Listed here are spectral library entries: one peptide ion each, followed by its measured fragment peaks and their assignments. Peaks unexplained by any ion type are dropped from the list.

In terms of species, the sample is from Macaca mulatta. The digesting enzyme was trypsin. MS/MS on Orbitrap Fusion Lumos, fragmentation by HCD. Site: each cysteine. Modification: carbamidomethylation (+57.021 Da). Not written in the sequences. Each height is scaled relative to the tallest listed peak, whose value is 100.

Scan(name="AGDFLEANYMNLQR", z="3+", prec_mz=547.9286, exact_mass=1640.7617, peakList=[(136.076,52,"Y immonium"),(175.119,14,"y1"),(244.093,18,"b3"),(303.178,15,"y2"),(363.167,12,"a4"),(391.163,7,"b4"),(416.262,20,"y3"),(504.247,9,"b5"),(513.280,15,"y4-NH3"),(530.306,100,"y4"),(633.289,10,"b6"),(661.346,63,"y5"),(801.344,9,"b8-NH3"),(818.368,11,"b8"),(824.409,27,"y6"),(938.454,15,"y7"),(981.441,9,"b9"),(1009.486,13,"y8"),(1138.531,8,"y9")])
Assignment confidence: secure, 99%

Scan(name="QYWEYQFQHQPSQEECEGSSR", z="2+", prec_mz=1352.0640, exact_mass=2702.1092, peakList=[(159.092,4,"W immonium"),(292.129,12,"b2"),(406.204,14,"y4"),(461.177,7,"b3-NH3"),(479.193,7,"int(YWE)"),(590.224,9,"b4-NH3"),(607.242,5,"b4"),(695.278,6,"y6"),(753.284,6,"b5-NH3"),(824.329,10,"y7"),(1168.459,6,"y10"),(1206.495,10,"y19^2"),(1265.506,100,"y11"),(1293.542,10,"b9-NH3"),(1343.042,8,"precursor-H2O^2"),(1343.546,40,"precursor-NH3^2"),(1344.050,77,"precursor-NH3^2 13C"),(1376.554,14,"y12-NH3"),(1393.572,29,"y12"),(1421.594,14,"b10-NH3"),(1438.619,17,"b10"),(1530.620,23,"y13"),(1805.748,9,"y15")])
Assignment confidence: secure, 99%